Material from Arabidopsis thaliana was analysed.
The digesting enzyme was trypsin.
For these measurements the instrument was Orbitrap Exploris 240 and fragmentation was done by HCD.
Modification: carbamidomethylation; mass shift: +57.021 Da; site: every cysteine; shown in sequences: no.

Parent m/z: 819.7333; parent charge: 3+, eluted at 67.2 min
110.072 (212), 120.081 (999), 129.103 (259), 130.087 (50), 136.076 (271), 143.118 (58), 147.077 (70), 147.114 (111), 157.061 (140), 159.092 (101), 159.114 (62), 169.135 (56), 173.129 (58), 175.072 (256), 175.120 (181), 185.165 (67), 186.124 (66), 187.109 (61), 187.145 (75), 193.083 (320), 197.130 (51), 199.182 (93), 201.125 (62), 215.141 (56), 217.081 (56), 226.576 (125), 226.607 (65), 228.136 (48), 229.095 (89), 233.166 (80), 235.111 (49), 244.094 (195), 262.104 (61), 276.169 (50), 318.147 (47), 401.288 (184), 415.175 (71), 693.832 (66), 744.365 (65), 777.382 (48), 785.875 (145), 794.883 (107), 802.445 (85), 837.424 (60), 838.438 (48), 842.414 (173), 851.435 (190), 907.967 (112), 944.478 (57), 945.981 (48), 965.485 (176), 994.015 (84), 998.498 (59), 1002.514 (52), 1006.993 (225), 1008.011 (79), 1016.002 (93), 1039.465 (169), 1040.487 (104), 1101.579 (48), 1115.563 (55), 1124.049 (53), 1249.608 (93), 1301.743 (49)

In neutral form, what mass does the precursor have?
(m/z − 1.00728) × 3 = 2456.178 Da.

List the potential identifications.
NNWATHLSDPLHTTIIDTFSSS
ID confidence: 0.99
Runners-up: none found

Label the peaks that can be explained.
120.081: F immonium, 193.083: y2, 175.072: y2-H2O, 1006.993: b18-H2O^2+, 110.072: H immonium, 851.435: b15^2+, 965.485: b17^2+, 842.414: b15-H2O^2+, 1039.465: b9, 785.875: b14-H2O^2+, 907.967: b16^2+, 794.883: b14^2+, 159.092: W immonium, 1249.608: b11, 1016.002: b18^2+, 229.095: b2, 187.145: internal TI-CO, 415.175: b3, 693.832: b12^2+, 744.365: b13^2+, 201.125: internal LS, 262.104: y3-H2O, 173.129: internal LS-CO, 217.081: internal DT, 215.141: internal TI, 1124.049: b20-H2O^2+, 197.130: internal TI-H2O, 235.111: internal FS

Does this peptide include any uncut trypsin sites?
There are none.

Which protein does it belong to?
Chlorophyll a-b binding protein CP29.1, chloroplastic (LHCB4.1, Q07473), residues 269 to 290 (not unique: other genes encoding it, 3).

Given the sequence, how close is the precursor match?
Theoretical m/z = 819.7275, thus error = +7.0 ppm.